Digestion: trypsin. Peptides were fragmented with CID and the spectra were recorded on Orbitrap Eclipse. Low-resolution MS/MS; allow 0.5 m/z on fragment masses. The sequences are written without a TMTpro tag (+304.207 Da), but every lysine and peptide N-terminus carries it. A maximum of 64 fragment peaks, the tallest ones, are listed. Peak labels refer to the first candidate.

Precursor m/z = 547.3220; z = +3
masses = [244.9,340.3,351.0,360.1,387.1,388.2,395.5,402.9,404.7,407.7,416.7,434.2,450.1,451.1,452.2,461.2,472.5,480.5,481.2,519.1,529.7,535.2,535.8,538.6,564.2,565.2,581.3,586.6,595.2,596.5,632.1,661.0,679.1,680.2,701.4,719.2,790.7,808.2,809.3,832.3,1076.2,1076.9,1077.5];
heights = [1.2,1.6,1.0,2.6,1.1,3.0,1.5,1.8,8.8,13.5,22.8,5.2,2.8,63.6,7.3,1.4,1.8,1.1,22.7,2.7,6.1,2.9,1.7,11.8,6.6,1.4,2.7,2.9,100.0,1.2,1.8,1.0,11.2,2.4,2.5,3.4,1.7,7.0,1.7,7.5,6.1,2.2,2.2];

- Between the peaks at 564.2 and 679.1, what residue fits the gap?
  That is a gap of 114.9, so it matches aspartate (D) (residue mass 115.0).

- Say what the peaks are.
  {"y1 +K": 451.1, "y2 +L": 564.2, "y3 +D": 679.1, "y4^2 +E": 404.7, "b4": 719.2, "b4^2": 360.1, "b5 +I": 832.3, "b5^2": 416.7, "b6^2 +E": 481.2, "b7^2 +D": 538.6, "b8^2 +L": 595.2, "y1-NH3": 434.2, "b5-H2O^2": 407.7, "b7-H2O^2": 529.7, "y2 iso1": 565.2, "y3 iso1": 680.2}

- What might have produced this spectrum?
  NVNSIEDLK (99%)

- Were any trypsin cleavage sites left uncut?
  Zero.